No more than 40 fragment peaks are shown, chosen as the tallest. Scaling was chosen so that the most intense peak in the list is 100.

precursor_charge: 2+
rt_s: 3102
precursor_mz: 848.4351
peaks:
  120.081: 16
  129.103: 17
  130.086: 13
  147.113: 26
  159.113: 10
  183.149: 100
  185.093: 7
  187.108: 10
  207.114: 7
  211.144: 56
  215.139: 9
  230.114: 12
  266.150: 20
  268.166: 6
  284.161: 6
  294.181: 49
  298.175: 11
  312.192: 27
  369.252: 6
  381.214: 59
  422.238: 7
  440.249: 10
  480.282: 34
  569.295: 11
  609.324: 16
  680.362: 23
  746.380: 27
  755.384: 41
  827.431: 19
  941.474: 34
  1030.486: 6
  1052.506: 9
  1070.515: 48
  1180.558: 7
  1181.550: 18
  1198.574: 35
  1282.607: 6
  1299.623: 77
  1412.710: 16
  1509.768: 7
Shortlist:
#1 VSPLTQENFAEVSFK | very high
Chemical formula: C77H118N18O25 | Calculated mass: 1694.8516 Da | Mass error: +2.4 ppm | Matched intensity: 92% | From protein: ABC transporter substrate-binding protein (OGH68_25845, A0ABY6IC16) | Taxon: Streptomyces peucetius | Precursor neutral mass: 1694.856 Da
Ions assigned: 120.081 = imm(F), 129.103 = y1-H2O, 130.086 = y1-NH3, 147.113 = y1, 159.113 = a2, 183.149 = internal PL-CO, 185.093 = internal SP, 187.108 = b2, 211.144 = internal PL, 215.139 = internal LT, 230.114 = internal TQ, 266.150 = b3-H2O, 284.161 = b3, 294.181 = y2, 298.175 = internal SPL, 312.192 = internal PLT, 381.214 = y3, 440.249 = internal PLTQ, 480.282 = y4, 569.295 = internal PLTQE, 609.324 = y5, 680.362 = y6, 746.380 = y13-H2O 2+, 827.431 = y7, 941.474 = y8, 1052.506 = y9-H2O, 1070.515 = y9, 1180.558 = y10-H2O, 1181.550 = y10-NH3, 1198.574 = y10, 1282.607 = y11-NH3, 1299.623 = y11, 1412.710 = y12, 1509.768 = y13

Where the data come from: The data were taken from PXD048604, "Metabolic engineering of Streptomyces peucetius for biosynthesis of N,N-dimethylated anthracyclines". Organism(s): Streptomyces peucetius subsp. caesius. Proteolysis was carried out with trypsin. Peptides were fragmented with HCD and the spectra were recorded on Q Exactive HF.